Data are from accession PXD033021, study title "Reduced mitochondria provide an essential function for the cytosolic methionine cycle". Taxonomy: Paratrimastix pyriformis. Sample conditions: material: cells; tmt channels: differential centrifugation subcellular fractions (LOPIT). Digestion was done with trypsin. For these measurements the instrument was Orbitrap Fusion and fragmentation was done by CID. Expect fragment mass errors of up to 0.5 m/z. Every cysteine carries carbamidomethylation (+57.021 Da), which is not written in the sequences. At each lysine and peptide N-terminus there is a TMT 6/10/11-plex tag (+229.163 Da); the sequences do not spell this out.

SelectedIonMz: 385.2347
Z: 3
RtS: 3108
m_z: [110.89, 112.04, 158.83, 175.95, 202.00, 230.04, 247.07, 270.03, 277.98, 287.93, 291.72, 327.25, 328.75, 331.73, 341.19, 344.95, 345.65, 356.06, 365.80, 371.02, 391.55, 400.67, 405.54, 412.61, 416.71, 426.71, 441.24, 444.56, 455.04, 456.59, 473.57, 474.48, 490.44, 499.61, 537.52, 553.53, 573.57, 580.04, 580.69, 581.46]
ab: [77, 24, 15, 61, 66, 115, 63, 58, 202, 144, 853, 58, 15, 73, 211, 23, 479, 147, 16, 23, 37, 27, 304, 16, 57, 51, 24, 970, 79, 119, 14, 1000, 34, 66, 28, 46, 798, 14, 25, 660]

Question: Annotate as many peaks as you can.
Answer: 341.19 = b4(2+), 345.65 = y3, 356.06 = y6(2+), 405.54 = b5(2+), 444.56 = b2, 455.04 = b6(2+), 474.48 = y4, 490.44 = b7(2+), 553.53 = a3, 573.57 = y5, 581.46 = b3

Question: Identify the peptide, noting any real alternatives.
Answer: TIHVEVAR, very strong, 99%

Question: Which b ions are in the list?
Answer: b2, b3, b4, b5, b6 and b7.

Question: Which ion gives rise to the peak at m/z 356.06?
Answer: Ion: y6(2+). m/z: 356.06. Corresponds to the last 6 residues (HVEVAR), charge 2+.

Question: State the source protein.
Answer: Polyadenylate-binding protein 8 (PAPYR_6708, A0ABQ8UKF4), residues 504 to 511 (shared; other genes: 1).

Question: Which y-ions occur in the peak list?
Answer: y3, y4, y5 and y6.